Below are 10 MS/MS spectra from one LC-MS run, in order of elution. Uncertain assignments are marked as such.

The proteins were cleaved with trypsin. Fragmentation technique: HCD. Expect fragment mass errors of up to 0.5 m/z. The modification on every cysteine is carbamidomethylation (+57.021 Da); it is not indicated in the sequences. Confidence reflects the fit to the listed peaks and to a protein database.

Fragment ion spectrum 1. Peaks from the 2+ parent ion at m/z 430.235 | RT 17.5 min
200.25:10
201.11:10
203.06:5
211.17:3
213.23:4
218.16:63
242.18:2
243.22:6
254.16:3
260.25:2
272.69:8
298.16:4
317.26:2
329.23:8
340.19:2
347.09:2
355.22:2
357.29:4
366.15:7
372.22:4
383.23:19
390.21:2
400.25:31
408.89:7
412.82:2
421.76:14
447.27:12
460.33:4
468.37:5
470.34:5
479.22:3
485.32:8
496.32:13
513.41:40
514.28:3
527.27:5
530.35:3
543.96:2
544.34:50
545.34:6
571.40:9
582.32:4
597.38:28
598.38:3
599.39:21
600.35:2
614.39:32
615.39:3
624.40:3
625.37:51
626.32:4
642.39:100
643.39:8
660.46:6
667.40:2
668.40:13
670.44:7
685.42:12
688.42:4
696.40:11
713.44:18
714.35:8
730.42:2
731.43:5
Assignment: [+43.0058]-RAELEAK
Assignment confidence: probable, 90%
Order taken from the database: A2-E3
Ions assigned: 200.25 = b_1 or y_2-H2O, 218.16 = y_2, 243.22 = a_2, 254.16 = b_2-NH3, 329.23 = y_3-H2O, 372.22 = a_3, 383.23 = b_3-NH3, 400.25 = b_3, 460.33 = y_4, 485.32 = a_4, 496.32 = b_4-NH3, 513.41 = b_4, 514.28 = b_4 M+1, 571.40 = y_5-H2O, 624.40 = b_5-H2O, 625.37 = b_5-NH3, 626.32 = b_5-NH3 M+1, 642.39 = b_5, 660.46 = y_6, 685.42 = a_6, 696.40 = b_6-NH3, 713.44 = b_6, 714.35 = b_6 M+1

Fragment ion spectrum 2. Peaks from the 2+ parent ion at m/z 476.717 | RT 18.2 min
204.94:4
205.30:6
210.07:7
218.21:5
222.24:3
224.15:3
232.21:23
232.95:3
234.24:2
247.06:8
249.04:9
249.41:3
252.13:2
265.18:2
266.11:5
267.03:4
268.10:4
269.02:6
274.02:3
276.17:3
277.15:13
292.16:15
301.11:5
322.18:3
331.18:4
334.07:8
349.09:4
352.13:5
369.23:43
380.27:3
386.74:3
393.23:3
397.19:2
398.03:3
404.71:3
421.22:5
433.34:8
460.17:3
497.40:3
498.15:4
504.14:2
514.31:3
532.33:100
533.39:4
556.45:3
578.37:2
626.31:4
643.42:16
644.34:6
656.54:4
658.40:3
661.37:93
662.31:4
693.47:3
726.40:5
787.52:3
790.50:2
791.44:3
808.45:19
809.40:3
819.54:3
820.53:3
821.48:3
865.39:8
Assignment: SGFQ[+0.9840]YHGR
Assignment confidence: confident, 99%
Order taken from the database: G7-R8
Ions assigned: 232.21 = y_2, 292.16 = b_3, 369.23 = y_3, 393.23 = a_4, 421.22 = b_4, 433.34 = y_7^2, 532.33 = y_4, 533.39 = y_4 M+1, 643.42 = y_5-H2O, 661.37 = y_5, 662.31 = y_5 M+1, 791.44 = y_6-NH3, 808.45 = y_6, 809.40 = y_6 M+1, 865.39 = y_7

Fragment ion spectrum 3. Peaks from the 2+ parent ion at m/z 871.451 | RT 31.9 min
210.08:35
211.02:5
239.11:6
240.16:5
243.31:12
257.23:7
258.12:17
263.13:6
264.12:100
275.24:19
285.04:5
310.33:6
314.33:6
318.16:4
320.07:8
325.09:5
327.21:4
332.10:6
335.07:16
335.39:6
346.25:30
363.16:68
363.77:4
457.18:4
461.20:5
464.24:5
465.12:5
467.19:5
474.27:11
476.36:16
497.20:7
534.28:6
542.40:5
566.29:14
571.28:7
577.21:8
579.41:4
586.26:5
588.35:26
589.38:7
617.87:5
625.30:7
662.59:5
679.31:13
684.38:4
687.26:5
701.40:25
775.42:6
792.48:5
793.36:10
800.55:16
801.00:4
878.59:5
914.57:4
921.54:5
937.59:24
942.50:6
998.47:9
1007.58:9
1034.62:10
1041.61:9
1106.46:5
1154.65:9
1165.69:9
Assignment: [+43.0058]-GYVLTNNHVINQAQK
Assignment confidence: probable, 90%
Order taken from the database: G1-Y2, Q14-K15
Ions assigned: 257.23 = y_2-H2O, 258.12 = y_2-NH3, 264.12 = b_2, 275.24 = y_2, 335.07 = a_3, 346.25 = y_3, 363.16 = b_3, 474.27 = y_4, 476.36 = b_4, 571.28 = y_5-NH3, 577.21 = b_5, 588.35 = y_5, 589.38 = y_5 M+1, 684.38 = y_6-NH3, 701.40 = y_6, 800.55 = y_7, 937.59 = y_8, 942.50 = b_8, 1034.62 = y_9-NH3, 1041.61 = b_9, 1154.65 = b_10, 1165.69 = y_10

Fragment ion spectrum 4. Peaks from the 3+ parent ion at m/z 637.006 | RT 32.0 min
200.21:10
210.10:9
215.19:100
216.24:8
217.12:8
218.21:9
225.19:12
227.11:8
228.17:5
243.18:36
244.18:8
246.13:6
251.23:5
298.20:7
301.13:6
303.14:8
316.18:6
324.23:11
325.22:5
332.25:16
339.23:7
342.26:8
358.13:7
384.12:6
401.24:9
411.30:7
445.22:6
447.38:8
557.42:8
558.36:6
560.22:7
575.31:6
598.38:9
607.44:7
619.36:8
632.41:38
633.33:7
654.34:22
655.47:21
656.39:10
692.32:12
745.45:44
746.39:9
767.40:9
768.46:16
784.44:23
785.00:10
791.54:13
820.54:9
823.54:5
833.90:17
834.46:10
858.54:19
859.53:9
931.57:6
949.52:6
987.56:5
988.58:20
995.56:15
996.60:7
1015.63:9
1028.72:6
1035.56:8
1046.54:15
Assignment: EIVSELN[+0.9840]KHIIGQDNAK
Assignment confidence: probable, 85%
Order taken from the database: E1-I2, S4-K8, A16-K17
Ions assigned: 200.21 = y_2-H2O, 215.19 = a_2, 218.21 = y_2, 225.19 = b_2-H2O, 243.18 = b_2, 324.23 = b_3-H2O, 332.25 = y_3, 342.26 = b_3, 411.30 = b_4-H2O, 447.38 = y_4, 557.42 = y_5-H2O, 575.31 = y_5, 632.41 = y_6, 633.33 = y_6 M+1, 745.45 = y_7, 746.39 = y_7 M+1, 768.46 = b_7-H2O, 784.44 = y_14^2, 833.90 = y_15^2, 858.54 = y_8, 859.53 = y_8 M+1, 995.56 = y_9, 996.60 = y_9 M+1

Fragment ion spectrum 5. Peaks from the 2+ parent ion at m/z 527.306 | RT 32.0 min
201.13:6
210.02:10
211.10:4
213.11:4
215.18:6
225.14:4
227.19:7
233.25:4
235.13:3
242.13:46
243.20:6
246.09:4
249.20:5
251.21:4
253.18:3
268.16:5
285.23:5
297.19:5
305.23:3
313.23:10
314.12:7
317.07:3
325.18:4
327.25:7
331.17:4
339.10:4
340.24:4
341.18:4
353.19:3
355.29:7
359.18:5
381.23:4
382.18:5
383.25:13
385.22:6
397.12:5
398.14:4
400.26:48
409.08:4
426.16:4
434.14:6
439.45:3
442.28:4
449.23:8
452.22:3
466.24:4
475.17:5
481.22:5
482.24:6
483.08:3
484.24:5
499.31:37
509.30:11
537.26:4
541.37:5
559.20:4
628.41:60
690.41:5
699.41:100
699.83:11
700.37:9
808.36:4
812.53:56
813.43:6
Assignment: AGILAQ[+0.9840]VPAGR
Assignment confidence: confident, 99%
Order taken from the database: A1-I3, P8-R11
Ions assigned: 215.18 = y_2-NH3, 242.13 = b_3, 285.23 = y_3-H2O, 327.25 = a_4, 355.29 = b_4, 383.25 = y_4-NH3, 400.26 = y_4, 499.31 = y_5, 537.26 = b_6-H2O, 628.41 = y_6, 699.41 = y_7, 812.53 = y_8, 813.43 = y_8 M+1

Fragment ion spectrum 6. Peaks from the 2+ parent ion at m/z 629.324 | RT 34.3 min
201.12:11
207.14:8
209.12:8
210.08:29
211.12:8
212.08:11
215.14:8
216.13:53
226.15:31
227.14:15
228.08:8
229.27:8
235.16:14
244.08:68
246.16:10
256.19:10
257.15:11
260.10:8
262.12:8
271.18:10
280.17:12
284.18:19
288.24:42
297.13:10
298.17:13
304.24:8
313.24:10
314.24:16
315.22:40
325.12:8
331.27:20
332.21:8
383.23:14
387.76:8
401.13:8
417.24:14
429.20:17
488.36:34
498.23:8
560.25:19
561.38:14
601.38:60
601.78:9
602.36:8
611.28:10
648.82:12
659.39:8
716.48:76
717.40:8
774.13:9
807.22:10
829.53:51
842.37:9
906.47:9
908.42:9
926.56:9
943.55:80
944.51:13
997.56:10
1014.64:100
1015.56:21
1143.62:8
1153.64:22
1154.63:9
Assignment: NQ[+0.9840]ANLDLAEIR
Assignment confidence: likely, 65%
Runners-up: N[+0.9840]QANLDLAEIR (unlikely, 25%); NQAN[+0.9840]LDLAEIR (unlikely, 5%)
Ions assigned (first sequence): 216.13 = a_2, 226.15 = b_2-H2O, 244.08 = b_2, 271.18 = y_2-NH3, 288.24 = y_2, 297.13 = b_3-H2O, 298.17 = b_3-NH3, 315.22 = b_3, 401.13 = a_4, 417.24 = y_3, 429.20 = b_4, 488.36 = y_4, 601.38 = y_5, 716.48 = y_6, 717.40 = y_6 M+1, 829.53 = y_7, 926.56 = y_8-NH3, 943.55 = y_8, 944.51 = y_8 M+1, 997.56 = y_9-NH3, 1014.64 = y_9, 1015.56 = y_9 M+1, 1143.62 = y_10

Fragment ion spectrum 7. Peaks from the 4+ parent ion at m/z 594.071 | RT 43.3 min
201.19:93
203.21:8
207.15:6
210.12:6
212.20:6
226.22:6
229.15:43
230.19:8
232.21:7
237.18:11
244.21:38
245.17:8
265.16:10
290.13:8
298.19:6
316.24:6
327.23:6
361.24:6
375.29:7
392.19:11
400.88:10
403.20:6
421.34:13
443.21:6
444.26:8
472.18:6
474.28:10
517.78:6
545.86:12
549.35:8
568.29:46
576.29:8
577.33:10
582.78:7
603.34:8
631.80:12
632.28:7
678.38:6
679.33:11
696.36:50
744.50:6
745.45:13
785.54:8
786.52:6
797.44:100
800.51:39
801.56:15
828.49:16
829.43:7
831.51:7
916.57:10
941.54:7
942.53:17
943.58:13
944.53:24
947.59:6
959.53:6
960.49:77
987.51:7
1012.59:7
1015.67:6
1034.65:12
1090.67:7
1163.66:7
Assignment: [+43.0058]-VKEDLAELAVVESFPTKIEGR
Assignment confidence: likely, 65%
Ions assigned: 232.21 = y_2, 361.24 = y_3, 400.88 = y_7^2, 474.28 = y_4, 631.80 = y_11^2, 800.51 = y_7, 801.56 = y_7 M+1, 828.49 = b_7, 829.43 = b_7 M+1, 941.54 = b_8, 947.59 = y_8, 987.51 = y_18^2, 1012.59 = b_9, 1034.65 = y_9, 1163.66 = y_10

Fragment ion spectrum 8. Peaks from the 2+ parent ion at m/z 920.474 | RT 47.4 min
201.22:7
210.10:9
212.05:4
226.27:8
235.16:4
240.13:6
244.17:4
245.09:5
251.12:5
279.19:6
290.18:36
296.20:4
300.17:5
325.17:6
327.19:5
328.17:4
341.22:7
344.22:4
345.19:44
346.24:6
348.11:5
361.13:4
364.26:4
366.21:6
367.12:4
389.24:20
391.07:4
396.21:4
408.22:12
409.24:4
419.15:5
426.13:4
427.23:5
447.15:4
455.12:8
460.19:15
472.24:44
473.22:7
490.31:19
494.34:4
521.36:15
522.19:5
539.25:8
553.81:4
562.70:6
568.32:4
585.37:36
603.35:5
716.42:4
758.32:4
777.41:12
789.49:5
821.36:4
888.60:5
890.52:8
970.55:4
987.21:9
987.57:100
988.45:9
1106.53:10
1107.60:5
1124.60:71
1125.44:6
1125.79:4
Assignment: [+43.0058]-M[+15.9949]VVTLIHPIAMDDGLR
Assignment confidence: probable, 85%
Order taken from the database: M1-V2, A10-D12, G14-R16
Ions assigned: 290.18 = b_2, 327.19 = y_3-H2O, 345.19 = y_3, 389.24 = b_3, 460.19 = y_4, 472.24 = b_4-H2O, 490.31 = b_4, 494.34 = y_9^2, 585.37 = b_5-H2O, 603.35 = b_5, 716.42 = b_6, 777.41 = y_7, 890.52 = y_8, 970.55 = y_9-NH3, 987.57 = y_9, 988.45 = y_9 M+1, 1106.53 = y_10-H2O, 1124.60 = y_10, 1125.44 = y_10 M+1

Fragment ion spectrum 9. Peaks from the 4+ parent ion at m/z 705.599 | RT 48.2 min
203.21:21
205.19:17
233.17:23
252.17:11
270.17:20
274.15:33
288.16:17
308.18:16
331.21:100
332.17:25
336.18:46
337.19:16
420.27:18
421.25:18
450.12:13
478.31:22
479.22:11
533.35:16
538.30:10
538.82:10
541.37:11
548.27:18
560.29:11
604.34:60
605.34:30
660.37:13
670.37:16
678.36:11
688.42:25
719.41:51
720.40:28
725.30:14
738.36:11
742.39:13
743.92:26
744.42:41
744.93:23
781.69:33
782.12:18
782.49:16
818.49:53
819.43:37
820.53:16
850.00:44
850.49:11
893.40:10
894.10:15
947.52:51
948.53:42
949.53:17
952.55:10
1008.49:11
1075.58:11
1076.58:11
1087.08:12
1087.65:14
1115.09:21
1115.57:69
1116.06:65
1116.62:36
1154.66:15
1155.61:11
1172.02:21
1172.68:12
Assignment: [+43.0058]-VMGFIGGTSDRPAPISDKEVDAIMNR
Assignment confidence: likely, 70%
Ions assigned: 274.15 = b_2, 331.21 = b_3, 420.27 = y_3, 478.31 = b_4, 533.35 = y_4, 538.30 = y_9^2, 604.34 = y_5, 605.34 = y_5 M+1, 719.41 = y_6, 720.40 = y_6 M+1, 744.42 = y_13^2, 781.69 = y_22^3, 818.49 = y_7, 819.43 = y_7 M+1, 893.40 = b_9 or y_25^3, 947.52 = y_8, 1008.49 = b_10, 1075.58 = y_9, 1115.09 = y_21^2

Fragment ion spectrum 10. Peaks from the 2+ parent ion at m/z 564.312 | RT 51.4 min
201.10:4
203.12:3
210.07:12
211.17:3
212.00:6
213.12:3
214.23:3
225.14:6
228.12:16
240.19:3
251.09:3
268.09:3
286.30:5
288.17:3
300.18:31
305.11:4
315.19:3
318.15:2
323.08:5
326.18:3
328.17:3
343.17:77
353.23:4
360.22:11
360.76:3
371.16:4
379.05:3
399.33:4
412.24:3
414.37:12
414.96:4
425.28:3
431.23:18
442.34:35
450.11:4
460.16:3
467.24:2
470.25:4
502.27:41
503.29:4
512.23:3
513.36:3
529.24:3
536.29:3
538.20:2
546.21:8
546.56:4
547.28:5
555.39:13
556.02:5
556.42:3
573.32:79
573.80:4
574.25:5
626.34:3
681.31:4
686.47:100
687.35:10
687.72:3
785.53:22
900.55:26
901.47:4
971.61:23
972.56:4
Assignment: [+43.0058]-LADVLAAANAR
Assignment confidence: probable, 85%
Order taken from the database: N9-R11
Ions assigned: 210.07 = b_2-H2O, 228.12 = b_2, 315.19 = a_3, 343.17 = b_3, 360.22 = y_3, 414.37 = a_4, 431.23 = y_4, 442.34 = b_4, 502.27 = y_5, 503.29 = y_5 M+1, 573.32 = y_6, 626.34 = b_6, 686.47 = y_7, 687.35 = y_7 M+1, 785.53 = y_8, 900.55 = y_9, 901.47 = y_9 M+1, 971.61 = y_10, 972.56 = y_10 M+1